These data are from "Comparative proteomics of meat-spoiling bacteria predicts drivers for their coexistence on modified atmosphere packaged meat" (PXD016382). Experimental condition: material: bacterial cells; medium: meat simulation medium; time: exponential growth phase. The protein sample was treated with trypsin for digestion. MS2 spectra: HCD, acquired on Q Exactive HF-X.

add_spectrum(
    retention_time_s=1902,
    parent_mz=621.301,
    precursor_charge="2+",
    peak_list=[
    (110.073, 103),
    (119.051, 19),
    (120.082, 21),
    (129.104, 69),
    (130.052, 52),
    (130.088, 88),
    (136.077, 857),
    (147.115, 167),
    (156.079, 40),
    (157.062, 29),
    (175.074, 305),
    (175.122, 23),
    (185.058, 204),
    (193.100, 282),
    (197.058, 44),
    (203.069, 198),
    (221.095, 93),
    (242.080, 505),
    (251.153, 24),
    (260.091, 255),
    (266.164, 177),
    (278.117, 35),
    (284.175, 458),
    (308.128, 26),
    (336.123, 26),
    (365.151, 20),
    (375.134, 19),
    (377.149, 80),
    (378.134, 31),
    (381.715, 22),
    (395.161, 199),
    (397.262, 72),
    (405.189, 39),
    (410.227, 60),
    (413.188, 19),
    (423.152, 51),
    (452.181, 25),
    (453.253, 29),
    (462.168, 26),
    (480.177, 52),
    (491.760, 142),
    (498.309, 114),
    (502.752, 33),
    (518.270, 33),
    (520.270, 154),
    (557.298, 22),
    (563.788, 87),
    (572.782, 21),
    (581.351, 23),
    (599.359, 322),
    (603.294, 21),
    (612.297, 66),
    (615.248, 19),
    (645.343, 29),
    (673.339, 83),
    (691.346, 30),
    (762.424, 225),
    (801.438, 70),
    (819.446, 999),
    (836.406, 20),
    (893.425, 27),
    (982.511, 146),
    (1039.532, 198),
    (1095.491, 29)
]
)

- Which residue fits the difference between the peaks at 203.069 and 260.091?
  Here the gap is 57.022, a match for glycine (G) with its residue mass of 57.021.

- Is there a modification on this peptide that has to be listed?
  No, nothing to report.

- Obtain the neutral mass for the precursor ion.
  1240.587 Da, obtained as 2 × (m/z − 1.00728).

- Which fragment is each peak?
  m/z 110.073: immonium H
m/z 129.104: y1-H2O
m/z 130.088: y1-NH3
m/z 136.077: immonium Y
m/z 147.115: y1
m/z 175.074: a2
m/z 185.058: b2-H2O
m/z 193.100: int GY-CO
m/z 203.069: b2
m/z 221.095: int GY
m/z 242.080: b3-H2O
m/z 251.153: int IH
m/z 260.091: b3
m/z 266.164: y2-H2O
m/z 278.117: int GYG
m/z 284.175: y2
m/z 308.128: int SGY
m/z 365.151: int SGYG
m/z 381.715: y6++
m/z 395.161: a4
m/z 397.262: y3
m/z 410.227: y7++
m/z 423.152: b4
m/z 452.181: a5
m/z 453.253: int TTIH
m/z 462.168: b5-H2O
m/z 480.177: b5
m/z 491.760: y8++
m/z 498.309: y4
m/z 520.270: y9++
m/z 563.788: y10++
m/z 581.351: y5-H2O
m/z 599.359: y5
m/z 612.297: precursor-H2O++
m/z 762.424: y6
m/z 801.438: y7-H2O
m/z 819.446: y7
m/z 982.511: y8
m/z 1039.532: y9
m/z 1095.491: b10

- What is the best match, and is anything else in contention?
  - DSGYGYTTIHK (high)

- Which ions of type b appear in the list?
  b2, b3, b4, b5 and b10.

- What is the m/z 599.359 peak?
  What appears at m/z 599.359 is y5, namely the last 5 residues (TTIHK), charge 1+.

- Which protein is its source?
  Transcriptional regulator (KII88_08535, A0AB35G0T2, Leuconostoc gelidum), residues 22 to 32 (shared; other genes: 2).

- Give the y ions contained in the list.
  y1, y2, y3, y4, y5, y6, y7, y8, y9 and y10.